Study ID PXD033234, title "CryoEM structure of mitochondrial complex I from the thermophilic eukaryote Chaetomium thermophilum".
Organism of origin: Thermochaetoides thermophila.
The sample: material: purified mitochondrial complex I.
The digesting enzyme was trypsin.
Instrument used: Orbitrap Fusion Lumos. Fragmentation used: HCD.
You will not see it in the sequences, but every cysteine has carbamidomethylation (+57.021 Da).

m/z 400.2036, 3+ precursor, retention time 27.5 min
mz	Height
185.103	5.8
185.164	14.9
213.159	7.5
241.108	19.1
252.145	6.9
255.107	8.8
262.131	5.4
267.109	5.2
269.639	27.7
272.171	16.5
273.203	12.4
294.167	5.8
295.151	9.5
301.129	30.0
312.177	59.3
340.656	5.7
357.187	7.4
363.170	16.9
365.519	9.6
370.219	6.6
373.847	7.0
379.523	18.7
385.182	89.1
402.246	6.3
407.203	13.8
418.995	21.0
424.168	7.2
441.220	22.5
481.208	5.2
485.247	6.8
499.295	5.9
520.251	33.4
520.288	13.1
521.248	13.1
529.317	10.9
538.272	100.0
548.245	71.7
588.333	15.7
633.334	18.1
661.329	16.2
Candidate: [+42.0106]-ADRYIPEHR (secure, 99%)
Modified residues: acetylation on the N-terminus
Elemental formula: C52H79N17O16
Share of listed intensity explained: 62%
Backbone bonds with an ion: 5 of 8
Fragment assignments: 312.177 y2; 441.220 y3; 538.272 y4; 269.639 y4^2; 385.182 b3; 548.245 b4; 661.329 b5; 294.167 y2-H2O; 295.151 y2-NH3; 521.248 y4-NH3; 357.187 a3; 520.251 a4; 633.334 a5; 267.109 internal EH